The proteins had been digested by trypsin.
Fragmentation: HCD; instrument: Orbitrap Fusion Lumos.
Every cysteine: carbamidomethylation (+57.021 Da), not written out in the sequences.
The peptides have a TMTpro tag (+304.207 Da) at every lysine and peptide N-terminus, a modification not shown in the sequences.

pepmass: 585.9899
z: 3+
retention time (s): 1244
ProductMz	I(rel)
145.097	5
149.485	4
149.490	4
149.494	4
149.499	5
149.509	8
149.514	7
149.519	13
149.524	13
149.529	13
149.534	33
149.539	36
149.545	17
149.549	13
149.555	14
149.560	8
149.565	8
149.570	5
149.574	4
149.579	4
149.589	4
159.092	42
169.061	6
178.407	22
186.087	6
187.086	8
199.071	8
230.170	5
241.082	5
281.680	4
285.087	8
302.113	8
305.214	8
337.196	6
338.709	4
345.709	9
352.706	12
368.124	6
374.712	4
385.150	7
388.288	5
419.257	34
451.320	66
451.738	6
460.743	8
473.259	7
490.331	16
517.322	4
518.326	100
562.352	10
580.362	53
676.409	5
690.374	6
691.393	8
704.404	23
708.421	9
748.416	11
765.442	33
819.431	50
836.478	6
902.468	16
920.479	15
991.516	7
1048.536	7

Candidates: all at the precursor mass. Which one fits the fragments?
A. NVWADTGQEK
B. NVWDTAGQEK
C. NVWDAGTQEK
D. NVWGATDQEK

Answer: B
b and y ions with a match: 9 for A, 12 for B, 8 for C and 7 for D.

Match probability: 0.99
Fragment assignments: imm W 159.092 | internal GQ 186.087 | y2-H2O²⁺ 281.680 | internal WD 302.113 | tag ion 305.214 | y3-H2O²⁺ 345.709 | y4-NH3²⁺ 374.712 | b1 419.257 | y1 451.320 | a2 490.331 | b2 518.326 | y2-H2O 562.352 | y2 580.362 | a3 676.409 | y3-NH3 691.393 | b3 704.404 | y3 708.421 | y4-NH3 748.416 | y4 765.442 | b4 819.431 | y5 836.478 | b5-H2O 902.468 | b5 920.479 | b6 991.516 | b7 1048.536